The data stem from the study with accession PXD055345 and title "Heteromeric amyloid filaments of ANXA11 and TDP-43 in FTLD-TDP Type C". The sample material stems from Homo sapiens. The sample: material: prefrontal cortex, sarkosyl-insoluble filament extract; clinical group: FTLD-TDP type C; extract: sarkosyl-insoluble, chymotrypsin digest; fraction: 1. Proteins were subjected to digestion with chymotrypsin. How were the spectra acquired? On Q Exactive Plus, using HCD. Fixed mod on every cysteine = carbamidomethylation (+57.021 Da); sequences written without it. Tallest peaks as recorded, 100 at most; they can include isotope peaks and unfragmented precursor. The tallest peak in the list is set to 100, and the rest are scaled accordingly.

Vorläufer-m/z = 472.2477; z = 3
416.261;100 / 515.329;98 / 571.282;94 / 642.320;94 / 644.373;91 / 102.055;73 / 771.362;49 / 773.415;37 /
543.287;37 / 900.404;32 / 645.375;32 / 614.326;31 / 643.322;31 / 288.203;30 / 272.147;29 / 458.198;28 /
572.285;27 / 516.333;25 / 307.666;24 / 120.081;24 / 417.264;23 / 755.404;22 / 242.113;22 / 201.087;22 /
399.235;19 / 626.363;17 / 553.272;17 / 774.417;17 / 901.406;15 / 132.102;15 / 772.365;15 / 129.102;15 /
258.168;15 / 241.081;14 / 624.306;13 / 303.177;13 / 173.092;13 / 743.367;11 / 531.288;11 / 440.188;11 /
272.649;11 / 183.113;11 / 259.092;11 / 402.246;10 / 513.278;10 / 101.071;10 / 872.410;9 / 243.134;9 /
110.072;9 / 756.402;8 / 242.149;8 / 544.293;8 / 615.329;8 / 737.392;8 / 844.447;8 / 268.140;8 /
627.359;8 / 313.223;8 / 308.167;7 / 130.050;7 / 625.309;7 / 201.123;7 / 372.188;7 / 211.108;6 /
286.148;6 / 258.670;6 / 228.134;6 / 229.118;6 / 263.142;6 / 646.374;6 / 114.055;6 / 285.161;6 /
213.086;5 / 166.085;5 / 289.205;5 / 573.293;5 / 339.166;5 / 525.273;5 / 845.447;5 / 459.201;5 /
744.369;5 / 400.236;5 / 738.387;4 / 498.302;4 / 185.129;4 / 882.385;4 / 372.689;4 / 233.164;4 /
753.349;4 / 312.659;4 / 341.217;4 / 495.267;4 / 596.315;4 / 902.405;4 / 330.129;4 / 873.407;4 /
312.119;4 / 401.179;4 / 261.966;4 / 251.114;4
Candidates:
1. ERDGLAEEVQRL (0.99)
Modified residues: none | Error: +0.0 ppm | Share of listed intensity explained: 82% | Bonds covered: 10 of 11 | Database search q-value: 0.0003 | From protein: Alpha-internexin (INA, Q16352) | Residues: 167-178 | Stretches of unproven order: E1-R2
Peak annotations:
imm(Q): 101.07
a1: 102.06
y1: 132.10
int(AE-CO): 173.09
int(LA): 185.13
int(AE): 201.09
int(EV-CO): 201.12
int(EV-H2O): 211.11
int(VQ): 228.13
int(EV): 229.12
int(EE-H2O): 241.08
int(GLA): 242.15
y4++: 258.17
y4++ iso1: 258.67
int(EE): 259.09
b2-H2O: 268.14
b2: 286.15
y2: 288.20
y2 iso1: 289.21
int(AEE-H2O): 312.12
b6-H2O++: 312.66
int(AEE): 330.13
y3-NH3: 399.24
y3-NH3 iso1: 400.24
b3: 401.18
y3: 416.26
y3 iso1: 417.26
b4-H2O: 440.19
b4: 458.20
b4 iso1: 459.20
y4-NH3: 498.30
int(EVQR): 513.28
y4: 515.33
y4 iso1: 516.33
a5: 543.29
a5 iso1: 544.29
b5-H2O: 553.27
b5: 571.28
b5 iso1: 572.29
b5 iso2: 573.29
a6: 614.33
a6 iso1: 615.33
b6-H2O: 624.31
b6-H2O iso1: 625.31
y5-H2O: 626.36
b6: 642.32
b6 iso1: 643.32
y5: 644.37
y5 iso1: 645.38
y5 iso2: 646.37
a7: 743.37
a7 iso1: 744.37
b7-H2O: 753.35
y6-H2O: 755.40
y6-H2O iso1: 756.40
b7: 771.36
b7 iso1: 772.37
y6: 773.42
y6 iso1: 774.42
y7: 844.45
y7 iso1: 845.45
a8: 872.41
a8 iso1: 873.41
b8: 900.40
b8 iso1: 901.41
b8 iso2: 902.41